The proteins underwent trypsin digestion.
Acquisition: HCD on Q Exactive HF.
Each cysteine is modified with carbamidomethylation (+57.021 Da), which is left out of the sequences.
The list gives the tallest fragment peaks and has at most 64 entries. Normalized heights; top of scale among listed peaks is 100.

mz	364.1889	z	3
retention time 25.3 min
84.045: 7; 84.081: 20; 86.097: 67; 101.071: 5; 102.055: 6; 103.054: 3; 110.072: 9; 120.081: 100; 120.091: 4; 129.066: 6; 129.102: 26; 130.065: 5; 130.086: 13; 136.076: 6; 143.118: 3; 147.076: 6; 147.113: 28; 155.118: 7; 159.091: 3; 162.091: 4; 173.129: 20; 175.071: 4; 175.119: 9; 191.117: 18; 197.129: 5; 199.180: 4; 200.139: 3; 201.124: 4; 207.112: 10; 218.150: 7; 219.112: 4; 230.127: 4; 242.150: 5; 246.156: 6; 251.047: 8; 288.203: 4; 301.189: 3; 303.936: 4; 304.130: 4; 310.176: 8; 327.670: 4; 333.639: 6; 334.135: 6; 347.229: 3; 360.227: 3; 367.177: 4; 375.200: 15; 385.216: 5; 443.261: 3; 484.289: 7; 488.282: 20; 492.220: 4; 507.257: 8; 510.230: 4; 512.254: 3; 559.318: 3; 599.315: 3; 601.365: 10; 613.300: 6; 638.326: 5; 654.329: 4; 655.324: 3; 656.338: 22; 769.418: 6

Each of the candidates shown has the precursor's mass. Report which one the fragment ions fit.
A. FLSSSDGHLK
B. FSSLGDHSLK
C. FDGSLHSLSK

Best fit: B

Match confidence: 0.99
Marked peaks:
84.081  immonium K-NH3
86.097  immonium L/I
110.072  immonium H
120.081  immonium F
129.102  y1-H2O
130.086  y1-NH3
147.076  SS-CO internal
147.113  y1
173.129  SL-CO internal
175.071  SS internal
201.124  SL internal
207.112  a2
304.130  b3-H2O
347.229  y3
385.216  y7^2
484.289  y4
599.315  y5
638.326  y6-H2O
656.338  y6
769.418  y7